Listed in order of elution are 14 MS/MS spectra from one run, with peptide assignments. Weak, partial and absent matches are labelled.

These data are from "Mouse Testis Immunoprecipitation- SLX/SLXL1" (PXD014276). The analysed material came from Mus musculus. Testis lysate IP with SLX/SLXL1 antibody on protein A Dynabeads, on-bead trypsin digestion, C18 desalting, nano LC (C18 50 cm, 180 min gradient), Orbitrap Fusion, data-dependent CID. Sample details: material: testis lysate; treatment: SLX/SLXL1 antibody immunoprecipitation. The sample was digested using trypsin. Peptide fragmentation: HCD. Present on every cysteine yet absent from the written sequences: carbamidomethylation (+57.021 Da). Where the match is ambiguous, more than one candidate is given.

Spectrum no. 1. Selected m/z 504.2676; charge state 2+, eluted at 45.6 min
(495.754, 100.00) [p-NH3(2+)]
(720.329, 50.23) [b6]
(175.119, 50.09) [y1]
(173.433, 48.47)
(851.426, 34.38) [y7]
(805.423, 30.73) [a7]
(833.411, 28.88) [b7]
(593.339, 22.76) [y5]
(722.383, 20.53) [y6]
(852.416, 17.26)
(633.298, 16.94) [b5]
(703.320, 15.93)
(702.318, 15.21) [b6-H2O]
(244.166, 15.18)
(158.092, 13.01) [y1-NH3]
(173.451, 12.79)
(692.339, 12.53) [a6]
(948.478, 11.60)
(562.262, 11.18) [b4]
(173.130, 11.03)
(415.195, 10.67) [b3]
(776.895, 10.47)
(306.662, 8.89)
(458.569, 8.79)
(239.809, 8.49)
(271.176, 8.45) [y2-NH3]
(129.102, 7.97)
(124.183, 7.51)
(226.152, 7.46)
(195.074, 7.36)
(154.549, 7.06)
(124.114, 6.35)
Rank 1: REEFASIR
Reliability: 0.99
Modifications: none
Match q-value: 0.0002
Observed mass: 1006.521 Da

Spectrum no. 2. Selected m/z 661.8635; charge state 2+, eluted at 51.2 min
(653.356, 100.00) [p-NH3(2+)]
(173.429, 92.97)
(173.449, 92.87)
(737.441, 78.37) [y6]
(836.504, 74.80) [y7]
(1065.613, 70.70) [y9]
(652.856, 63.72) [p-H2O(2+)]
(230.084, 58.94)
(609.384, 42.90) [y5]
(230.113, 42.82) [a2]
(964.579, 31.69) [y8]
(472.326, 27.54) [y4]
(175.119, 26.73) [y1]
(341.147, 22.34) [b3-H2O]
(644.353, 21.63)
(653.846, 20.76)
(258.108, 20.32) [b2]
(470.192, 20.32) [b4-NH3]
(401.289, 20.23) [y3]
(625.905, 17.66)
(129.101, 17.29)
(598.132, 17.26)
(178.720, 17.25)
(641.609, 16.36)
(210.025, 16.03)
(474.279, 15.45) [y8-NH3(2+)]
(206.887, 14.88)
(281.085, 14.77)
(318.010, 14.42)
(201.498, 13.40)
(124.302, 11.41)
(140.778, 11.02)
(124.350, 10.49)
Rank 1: QETQVQHALLR
Reliability: 0.99
Modifications: none
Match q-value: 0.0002
Observed mass: 1321.712 Da

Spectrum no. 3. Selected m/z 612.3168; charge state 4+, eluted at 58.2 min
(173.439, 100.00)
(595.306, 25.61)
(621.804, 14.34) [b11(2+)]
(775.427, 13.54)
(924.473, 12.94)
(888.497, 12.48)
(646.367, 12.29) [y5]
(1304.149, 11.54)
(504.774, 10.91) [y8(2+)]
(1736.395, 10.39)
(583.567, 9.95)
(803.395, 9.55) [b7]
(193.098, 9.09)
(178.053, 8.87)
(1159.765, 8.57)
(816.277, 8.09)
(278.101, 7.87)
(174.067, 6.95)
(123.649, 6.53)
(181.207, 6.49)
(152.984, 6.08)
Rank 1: TEARPFTHSQSPVPHQFQPVR
Reliability: 0.60
Observed mass: 2445.238 Da

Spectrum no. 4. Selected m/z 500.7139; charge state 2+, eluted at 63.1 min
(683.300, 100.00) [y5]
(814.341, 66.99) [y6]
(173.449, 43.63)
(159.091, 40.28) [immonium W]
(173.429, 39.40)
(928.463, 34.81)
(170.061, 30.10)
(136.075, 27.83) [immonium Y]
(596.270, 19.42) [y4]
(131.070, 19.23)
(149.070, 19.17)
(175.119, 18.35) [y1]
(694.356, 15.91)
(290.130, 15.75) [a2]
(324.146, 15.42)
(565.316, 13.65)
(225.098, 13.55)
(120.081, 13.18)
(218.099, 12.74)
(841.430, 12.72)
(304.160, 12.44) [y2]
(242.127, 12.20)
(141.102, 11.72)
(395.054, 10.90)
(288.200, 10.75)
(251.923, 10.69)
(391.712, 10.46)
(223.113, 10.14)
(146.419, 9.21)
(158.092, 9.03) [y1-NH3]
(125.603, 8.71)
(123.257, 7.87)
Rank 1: WMSYEER
Reliability: 0.99
Modifications: none
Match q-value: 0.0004
Observed mass: 999.413 Da

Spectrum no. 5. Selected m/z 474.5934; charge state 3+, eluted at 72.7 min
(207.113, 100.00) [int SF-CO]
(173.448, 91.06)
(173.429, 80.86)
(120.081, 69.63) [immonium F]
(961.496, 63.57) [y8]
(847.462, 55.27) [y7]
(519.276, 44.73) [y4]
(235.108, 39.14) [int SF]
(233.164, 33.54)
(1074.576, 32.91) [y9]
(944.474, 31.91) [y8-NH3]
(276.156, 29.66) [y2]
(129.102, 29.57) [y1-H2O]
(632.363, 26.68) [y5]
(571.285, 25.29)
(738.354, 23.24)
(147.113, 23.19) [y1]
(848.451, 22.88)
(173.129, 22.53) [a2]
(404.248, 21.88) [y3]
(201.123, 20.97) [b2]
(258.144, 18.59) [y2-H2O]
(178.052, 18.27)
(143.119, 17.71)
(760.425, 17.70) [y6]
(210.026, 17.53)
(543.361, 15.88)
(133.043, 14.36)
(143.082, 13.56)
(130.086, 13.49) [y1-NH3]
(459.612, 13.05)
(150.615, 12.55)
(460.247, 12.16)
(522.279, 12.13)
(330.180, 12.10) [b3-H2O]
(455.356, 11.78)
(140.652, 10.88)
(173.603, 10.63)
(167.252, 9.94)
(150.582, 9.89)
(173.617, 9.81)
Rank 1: ISFLNSQIDKEK
Reliability: 0.99
Modifications: none
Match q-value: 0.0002
Observed mass: 1420.758 Da

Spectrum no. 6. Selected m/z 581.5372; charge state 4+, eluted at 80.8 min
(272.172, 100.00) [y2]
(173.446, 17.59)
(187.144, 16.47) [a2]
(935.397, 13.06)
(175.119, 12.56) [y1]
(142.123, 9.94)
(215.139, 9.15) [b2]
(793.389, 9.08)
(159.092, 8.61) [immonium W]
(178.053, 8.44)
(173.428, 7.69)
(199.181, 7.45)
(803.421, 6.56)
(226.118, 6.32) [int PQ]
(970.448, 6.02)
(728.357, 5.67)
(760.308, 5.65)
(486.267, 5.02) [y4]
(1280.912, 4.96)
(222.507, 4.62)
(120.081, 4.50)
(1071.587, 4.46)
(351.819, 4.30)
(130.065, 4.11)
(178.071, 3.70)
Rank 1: ITPQWHEKPYEWNQVDPR
Reliability: 0.90
Modifications: none
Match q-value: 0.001
Observed mass: 2322.120 Da

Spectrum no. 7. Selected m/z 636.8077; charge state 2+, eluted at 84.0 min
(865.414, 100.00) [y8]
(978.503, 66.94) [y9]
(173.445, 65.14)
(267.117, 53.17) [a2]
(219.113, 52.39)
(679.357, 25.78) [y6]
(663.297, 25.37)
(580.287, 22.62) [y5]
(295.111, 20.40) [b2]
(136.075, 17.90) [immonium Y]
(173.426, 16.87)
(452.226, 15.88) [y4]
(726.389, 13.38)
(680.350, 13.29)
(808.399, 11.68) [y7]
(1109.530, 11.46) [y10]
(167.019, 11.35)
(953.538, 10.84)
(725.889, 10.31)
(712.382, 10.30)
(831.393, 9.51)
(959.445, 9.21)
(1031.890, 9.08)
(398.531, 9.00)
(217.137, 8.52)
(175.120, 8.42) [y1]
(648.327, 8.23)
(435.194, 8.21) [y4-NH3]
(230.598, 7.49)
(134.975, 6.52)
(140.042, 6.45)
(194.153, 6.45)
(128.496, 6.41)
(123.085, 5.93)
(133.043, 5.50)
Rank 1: YMIGEVQYGGR
Reliability: 0.99
Modifications: none
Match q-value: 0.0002
Observed mass: 1271.601 Da

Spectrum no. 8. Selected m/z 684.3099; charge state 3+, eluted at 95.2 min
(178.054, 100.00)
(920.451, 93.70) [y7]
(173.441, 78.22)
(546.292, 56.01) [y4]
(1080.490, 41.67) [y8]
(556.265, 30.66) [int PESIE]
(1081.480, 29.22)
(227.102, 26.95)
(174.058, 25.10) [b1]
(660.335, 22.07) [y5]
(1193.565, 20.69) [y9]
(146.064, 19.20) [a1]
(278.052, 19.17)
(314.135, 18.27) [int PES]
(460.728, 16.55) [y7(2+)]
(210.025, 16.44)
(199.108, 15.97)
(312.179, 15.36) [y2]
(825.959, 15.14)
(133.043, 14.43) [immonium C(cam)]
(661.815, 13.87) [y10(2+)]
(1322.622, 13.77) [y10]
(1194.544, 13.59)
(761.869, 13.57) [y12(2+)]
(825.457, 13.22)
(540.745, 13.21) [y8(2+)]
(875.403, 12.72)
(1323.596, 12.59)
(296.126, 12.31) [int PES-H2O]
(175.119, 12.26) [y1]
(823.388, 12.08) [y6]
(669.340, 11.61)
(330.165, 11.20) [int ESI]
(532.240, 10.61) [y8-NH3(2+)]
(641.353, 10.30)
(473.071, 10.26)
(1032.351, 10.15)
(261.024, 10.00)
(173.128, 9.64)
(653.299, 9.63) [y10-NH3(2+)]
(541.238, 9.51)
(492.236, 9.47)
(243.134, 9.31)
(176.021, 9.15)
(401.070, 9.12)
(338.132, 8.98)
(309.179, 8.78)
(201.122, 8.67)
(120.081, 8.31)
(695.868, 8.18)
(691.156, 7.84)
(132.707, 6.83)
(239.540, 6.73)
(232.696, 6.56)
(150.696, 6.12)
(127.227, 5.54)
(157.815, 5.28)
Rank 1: [Acetyl]-MEPESIEICPYNPHHR
Reliability: 0.99
Modifications: acetylation on the N-terminus
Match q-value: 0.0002
Observed mass: 2049.908 Da

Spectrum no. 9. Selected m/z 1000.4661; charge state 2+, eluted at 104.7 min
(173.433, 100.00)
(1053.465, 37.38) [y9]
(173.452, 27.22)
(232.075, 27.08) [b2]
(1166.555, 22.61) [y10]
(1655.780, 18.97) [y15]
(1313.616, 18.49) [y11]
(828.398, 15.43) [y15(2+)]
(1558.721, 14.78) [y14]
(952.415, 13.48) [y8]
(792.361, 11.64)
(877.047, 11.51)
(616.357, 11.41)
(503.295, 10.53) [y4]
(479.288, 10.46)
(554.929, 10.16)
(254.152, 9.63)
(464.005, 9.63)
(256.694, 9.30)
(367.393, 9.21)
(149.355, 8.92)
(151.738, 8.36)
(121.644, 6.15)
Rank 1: ACLPSGTFLTCSSDNTIR
Reliability: 0.90
Modifications: only the fixed ones
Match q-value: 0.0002
Observed mass: 1998.918 Da

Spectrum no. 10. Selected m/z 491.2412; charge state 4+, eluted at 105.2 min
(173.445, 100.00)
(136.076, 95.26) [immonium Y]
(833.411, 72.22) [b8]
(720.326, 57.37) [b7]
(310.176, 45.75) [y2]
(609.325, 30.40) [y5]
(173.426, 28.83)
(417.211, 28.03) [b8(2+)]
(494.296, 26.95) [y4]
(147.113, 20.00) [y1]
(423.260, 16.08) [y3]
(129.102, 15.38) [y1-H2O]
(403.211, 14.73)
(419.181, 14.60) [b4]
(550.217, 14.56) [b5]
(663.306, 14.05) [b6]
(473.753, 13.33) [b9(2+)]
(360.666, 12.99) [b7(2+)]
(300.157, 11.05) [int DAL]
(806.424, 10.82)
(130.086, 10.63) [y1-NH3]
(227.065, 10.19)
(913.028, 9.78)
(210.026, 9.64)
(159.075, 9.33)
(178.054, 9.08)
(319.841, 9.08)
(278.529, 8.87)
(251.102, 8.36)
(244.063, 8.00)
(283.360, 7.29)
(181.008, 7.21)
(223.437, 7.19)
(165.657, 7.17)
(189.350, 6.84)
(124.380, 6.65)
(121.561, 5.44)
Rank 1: SGHHMLGLIEDYDALYK
Reliability: 0.99
Modifications: none
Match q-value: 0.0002
Observed mass: 1960.936 Da

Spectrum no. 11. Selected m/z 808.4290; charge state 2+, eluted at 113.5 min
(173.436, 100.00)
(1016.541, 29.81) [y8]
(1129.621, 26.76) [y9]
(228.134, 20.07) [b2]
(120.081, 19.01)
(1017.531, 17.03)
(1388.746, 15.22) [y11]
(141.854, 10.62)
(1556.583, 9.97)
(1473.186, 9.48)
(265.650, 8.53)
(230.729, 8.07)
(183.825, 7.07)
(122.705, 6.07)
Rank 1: VQMQLETELQQLR
Reliability: 0.90
Modifications: none
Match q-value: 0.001
Observed mass: 1614.843 Da

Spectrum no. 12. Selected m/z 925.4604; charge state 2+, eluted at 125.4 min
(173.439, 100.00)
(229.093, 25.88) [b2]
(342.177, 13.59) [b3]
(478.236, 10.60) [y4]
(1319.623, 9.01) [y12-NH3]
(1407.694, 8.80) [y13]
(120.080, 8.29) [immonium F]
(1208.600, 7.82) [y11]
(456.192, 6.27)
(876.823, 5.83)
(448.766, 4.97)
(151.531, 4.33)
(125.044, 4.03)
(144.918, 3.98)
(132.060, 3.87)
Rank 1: NNITAQGFQDIAVAMEK
Reliability: 0.90
Modifications: none
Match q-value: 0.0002
Observed mass: 1848.906 Da

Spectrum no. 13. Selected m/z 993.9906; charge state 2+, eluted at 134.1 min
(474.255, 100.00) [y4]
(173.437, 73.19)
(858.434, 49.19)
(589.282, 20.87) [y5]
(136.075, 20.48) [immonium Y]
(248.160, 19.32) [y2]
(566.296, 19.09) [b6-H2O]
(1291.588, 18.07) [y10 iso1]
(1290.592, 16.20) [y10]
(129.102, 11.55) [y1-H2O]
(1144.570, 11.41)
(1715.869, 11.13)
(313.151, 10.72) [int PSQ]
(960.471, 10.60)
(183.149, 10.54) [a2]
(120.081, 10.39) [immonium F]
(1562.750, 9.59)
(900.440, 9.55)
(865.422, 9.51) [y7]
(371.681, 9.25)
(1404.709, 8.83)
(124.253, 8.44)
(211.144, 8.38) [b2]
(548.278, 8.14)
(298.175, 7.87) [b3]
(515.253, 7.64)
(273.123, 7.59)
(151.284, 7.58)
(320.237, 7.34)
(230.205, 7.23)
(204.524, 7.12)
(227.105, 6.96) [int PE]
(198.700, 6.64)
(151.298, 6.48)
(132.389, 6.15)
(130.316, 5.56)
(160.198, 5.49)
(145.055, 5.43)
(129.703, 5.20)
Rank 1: LPSQGTIFDYYIDPETK
Reliability: 0.90
Modifications: none
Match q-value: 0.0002
Observed mass: 1985.967 Da

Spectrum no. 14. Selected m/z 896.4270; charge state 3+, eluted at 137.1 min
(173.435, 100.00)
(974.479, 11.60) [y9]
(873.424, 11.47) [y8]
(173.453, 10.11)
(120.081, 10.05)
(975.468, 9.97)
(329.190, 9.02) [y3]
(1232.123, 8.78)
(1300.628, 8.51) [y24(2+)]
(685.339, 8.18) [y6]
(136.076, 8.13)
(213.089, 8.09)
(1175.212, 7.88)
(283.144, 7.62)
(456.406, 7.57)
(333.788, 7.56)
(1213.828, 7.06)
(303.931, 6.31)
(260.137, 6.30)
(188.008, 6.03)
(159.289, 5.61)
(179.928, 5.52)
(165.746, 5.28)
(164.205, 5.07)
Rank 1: SGSWNLDTLDIDAPDLTSTCPVPGR
Reliability: 0.60
Observed mass: 2686.259 Da